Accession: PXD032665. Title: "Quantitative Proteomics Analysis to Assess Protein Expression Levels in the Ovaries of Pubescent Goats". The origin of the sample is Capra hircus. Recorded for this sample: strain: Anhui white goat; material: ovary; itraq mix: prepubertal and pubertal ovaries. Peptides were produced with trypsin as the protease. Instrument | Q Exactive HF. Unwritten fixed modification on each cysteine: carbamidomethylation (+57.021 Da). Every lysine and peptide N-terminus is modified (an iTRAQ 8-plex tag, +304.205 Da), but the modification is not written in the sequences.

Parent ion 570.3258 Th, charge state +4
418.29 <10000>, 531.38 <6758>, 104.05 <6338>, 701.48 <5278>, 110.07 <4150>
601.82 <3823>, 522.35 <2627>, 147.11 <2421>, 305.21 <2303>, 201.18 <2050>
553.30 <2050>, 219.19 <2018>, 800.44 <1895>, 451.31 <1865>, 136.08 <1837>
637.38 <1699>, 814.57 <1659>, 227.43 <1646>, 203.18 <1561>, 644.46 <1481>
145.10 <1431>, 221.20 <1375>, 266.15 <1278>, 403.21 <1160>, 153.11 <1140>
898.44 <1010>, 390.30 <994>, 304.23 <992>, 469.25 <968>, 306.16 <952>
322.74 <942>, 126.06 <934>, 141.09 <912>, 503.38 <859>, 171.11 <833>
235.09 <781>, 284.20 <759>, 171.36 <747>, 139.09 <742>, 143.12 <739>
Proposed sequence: LILGLMMPPAHYDAK 99%
Modified residues: only the fixed ones
Formula: C91[13C]14H172N24[15N]2O25S2
Monoisotopic mass: 2277.2839 Da
Precursor error: -4.3 ppm
Explained intensity: 71%
Cleavages seen: 12 of 14
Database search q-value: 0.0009
Order not fixed by the main ion series: P9-A10
Labelled peaks: Imm-M (104.05); Imm-H (110.07); Imm-Y (136.08); int LG (171.11); int ILG (284.20); tag ion (305.21); int PAH (306.16); a1 (390.30); b1 (418.29); y1 (451.31); y5^2 (469.25); a2 (503.38); y2 (522.35); b2 (531.38); y7^2 (553.30); y8^2 (601.82); y3 (637.38); b3 (644.46); b4 (701.48); y4 (800.44); b5 (814.57)